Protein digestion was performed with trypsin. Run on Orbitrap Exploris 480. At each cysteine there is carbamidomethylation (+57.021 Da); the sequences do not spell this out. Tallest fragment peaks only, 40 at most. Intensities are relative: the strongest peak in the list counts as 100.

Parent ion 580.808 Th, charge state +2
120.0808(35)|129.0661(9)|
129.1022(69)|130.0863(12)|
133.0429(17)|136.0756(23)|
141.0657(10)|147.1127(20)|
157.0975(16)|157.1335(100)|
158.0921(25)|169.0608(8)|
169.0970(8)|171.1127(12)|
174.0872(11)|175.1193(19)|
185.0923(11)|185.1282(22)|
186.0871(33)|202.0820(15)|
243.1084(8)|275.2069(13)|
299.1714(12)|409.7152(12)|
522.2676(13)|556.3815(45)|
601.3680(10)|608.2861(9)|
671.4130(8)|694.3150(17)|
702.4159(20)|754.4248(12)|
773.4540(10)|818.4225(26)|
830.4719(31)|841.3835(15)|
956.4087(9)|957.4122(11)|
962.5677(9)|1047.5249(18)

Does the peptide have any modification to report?
The answer is no.

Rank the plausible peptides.
LGCGATAIELR, secure, 99%

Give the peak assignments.
| m/z | ion |
|---|---|
| 133.0429 | imm C(cam) |
| 158.0921 | y1-NH3 |
| 171.1127 | b2 |
| 175.1193 | y1 |
| 601.3680 | y5 |
| 702.4159 | y6 |
| 773.4540 | y7 |
| 830.4719 | y8 |
| 1047.5249 | y10 |
Probable co-eluting peptide: NSDFGDAFER/2 at m/z 579.25, with b2 202.0820, y4 522.2676, y6 694.3150, y7 841.3835, y8 956.4087